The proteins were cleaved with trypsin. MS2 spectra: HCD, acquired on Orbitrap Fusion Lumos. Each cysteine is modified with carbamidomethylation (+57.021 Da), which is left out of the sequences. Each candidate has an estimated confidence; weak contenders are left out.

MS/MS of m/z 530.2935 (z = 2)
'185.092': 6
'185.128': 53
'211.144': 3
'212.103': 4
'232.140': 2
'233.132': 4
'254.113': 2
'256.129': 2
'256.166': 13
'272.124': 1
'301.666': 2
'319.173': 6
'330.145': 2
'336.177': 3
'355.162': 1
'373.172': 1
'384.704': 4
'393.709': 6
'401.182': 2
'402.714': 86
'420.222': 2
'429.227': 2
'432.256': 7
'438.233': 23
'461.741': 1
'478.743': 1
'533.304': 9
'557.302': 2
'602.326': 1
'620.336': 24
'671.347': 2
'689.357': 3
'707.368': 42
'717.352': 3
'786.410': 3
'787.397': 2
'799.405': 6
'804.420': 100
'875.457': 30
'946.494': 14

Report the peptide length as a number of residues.
11 residues.

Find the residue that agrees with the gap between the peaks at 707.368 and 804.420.
With a residue mass of 97.053, proline (P) matches the gap of 97.052.

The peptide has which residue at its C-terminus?
Arginine (R).

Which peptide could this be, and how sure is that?
1) LAAPSSTISGR (prob. 99%)

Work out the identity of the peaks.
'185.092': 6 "internal-PS"
'185.128': 53 "b2"
'211.144': 3 "?"
'212.103': 4 "?"
'232.140': 2 "y2"
'233.132': 4 "?"
'254.113': 2 "internal-PSS-H2O"
'256.129': 2 "internal-APS"
'256.166': 13 "b3"
'272.124': 1 "internal-PSS"
'301.666': 2 "y6-H2O^2"
'319.173': 6 "y3"
'330.145': 2 "?"
'336.177': 3 "?"
'355.162': 1 "?"
'373.172': 1 "internal-PSST"
'384.704': 4 "?"
'393.709': 6 "y8-H2O^2"
'401.182': 2 "?"
'402.714': 86 "y8^2"
'420.222': 2 "?"
'429.227': 2 "y9-H2O^2"
'432.256': 7 "y4"
'438.233': 23 "y9^2"
'461.741': 1 "?"
'478.743': 1 "?"
'533.304': 9 "y5"
'557.302': 2 "?"
'602.326': 1 "y6-H2O"
'620.336': 24 "y6"
'671.347': 2 "?"
'689.357': 3 "y7-H2O"
'707.368': 42 "y7"
'717.352': 3 "?"
'786.410': 3 "y8-H2O"
'787.397': 2 "y8-NH3"
'799.405': 6 "?"
'804.420': 100 "y8"
'875.457': 30 "y9"
'946.494': 14 "y10"

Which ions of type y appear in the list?
y2, y3, y4, y5, y6, y7, y8, y9 and y10.

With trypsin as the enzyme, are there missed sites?
No missed cleavages.